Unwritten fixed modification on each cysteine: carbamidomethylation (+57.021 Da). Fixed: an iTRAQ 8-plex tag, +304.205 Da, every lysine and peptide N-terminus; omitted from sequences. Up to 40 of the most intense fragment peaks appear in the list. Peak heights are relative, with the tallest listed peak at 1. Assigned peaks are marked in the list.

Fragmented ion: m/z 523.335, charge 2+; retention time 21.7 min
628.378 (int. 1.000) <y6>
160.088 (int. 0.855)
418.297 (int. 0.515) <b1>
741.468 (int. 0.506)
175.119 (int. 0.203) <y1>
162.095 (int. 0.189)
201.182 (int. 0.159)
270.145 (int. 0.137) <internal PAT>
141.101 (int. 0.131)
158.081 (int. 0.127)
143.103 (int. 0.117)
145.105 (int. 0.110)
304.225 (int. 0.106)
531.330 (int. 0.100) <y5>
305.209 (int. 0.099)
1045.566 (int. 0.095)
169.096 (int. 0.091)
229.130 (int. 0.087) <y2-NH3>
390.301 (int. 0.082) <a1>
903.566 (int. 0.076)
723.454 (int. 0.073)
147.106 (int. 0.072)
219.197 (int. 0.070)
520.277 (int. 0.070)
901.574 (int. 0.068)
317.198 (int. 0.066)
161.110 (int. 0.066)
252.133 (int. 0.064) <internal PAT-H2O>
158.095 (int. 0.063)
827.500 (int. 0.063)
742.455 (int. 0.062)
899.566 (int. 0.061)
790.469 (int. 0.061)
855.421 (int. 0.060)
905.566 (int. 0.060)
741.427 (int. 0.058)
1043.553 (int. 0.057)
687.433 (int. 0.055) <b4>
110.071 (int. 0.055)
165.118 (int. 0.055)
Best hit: LPATIAR
Est. probability: 98%
Mods: only the fixed ones | Chemical formula: C40[13C]7H84N13[15N]O12 | Calculated monoisotopic mass: 1044.6598 Da | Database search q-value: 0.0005 | Organism: Mus musculus | Measured neutral mass: 1044.655 Da | Residues whose order the peaks leave open: A3-T4, I5-A6

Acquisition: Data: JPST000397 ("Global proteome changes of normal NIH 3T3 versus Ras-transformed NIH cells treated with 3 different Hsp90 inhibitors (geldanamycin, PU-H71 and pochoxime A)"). Sample origin: Mus musculus. Recorded for this sample: material: cultured fibroblast cells; time: 24 h treatment; medium: DMEM with 10% fetal bovine serum; mixed in run: normal NIH-3T3 and Ras-transformed NIH-3T3 cells treated with vehicle (DMSO), geldanamycin, PU-H71 or pochoxime A. The peptides come from proteins digested with trypsin. MS used: TripleTOF 5600.